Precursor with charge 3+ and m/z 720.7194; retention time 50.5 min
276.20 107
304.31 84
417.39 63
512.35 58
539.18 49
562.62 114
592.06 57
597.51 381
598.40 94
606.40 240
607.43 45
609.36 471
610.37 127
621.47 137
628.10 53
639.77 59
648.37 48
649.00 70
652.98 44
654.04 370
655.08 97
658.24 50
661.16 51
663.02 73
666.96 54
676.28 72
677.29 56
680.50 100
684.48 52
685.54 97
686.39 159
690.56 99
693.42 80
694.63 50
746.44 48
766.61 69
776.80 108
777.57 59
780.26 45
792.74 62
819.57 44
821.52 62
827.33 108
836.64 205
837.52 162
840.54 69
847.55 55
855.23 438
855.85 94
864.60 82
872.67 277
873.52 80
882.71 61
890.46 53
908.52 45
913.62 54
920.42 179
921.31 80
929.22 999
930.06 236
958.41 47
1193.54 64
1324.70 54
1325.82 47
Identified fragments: y5 at 512.35, y6 at 609.36, y8 at 836.64, y15++ at 780.26, y17++ at 872.67, y18++ at 929.22, b2 at 304.31, b3 at 417.39, b7 at 746.44, b11++ at 606.40, b12 at 1324.70, b12++ at 663.02, b14++ at 776.80, y8-NH3 at 819.57, b11-H2O++ at 597.51, b12-H2O++ at 654.04, b16-H2O++ at 864.60, a2 at 276.20, y6 13C at 610.37, b12 13C at 1325.82
Peptide: (+57.02)-FVLANSGHIQSIINPPGNPK
Match probability: 70%

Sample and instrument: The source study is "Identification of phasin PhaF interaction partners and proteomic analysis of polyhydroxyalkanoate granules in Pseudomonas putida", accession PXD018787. Organism: Pseudomonas putida KT2440. Sample conditions: strain: KT2440; material: PHA granules; medium: M63 nitrogen-limited minimal medium with 15 mM sodium octanoate; time: 24 hours; extract: sucrose gradient granule isolation. Digestion: trypsin. Instrument and fragmentation method: LTQ Orbitrap Velos, CID. Fragment masses are of low resolution, good to about 0.5 m/z.